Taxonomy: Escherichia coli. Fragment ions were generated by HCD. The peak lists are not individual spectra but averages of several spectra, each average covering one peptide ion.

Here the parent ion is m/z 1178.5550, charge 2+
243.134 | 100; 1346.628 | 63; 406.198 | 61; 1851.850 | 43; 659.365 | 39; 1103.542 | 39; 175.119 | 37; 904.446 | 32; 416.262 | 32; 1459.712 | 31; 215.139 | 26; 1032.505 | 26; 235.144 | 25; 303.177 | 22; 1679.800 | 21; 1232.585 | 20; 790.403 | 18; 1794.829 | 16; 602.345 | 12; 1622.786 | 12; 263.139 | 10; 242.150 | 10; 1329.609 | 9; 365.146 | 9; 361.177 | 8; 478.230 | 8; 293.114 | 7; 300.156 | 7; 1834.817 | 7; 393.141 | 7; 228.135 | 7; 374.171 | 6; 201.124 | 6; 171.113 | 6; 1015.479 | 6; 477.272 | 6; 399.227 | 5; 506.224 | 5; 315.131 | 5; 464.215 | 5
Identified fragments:
y1 175.119
y2 303.177
y3 416.262
y4 602.345
y5 659.365
y6 790.403
y7 904.446
y8 1032.505
y9 1103.542
y10 1232.585
y11 1346.628
y12 1459.712
y13 1622.786
y14 1679.800
y15 1794.829
y16 1851.850
b2 243.134
b3 406.198
y8-NH3 1015.479
y11-NH3 1329.609
y16-NH3 1834.817
a2 215.139
internal IN 228.135
internal YV-CO 235.144
internal LQ 242.150
internal YV 263.139
internal EY 293.114
internal NEA 315.131
internal GN(deam)GY 393.141
Putative peptide: IEYVGN(deam)GYINEAQNMGWLQR
Est. probability: 99%
Modified residues: deamidation on N6 | Elemental formula: C104H154N28O33S | Monoisotopic mass: 2355.0954 Da | Bond coverage: 18 of 19 | Taxon: Escherichia coli | Stretches of unproven order: I1-E2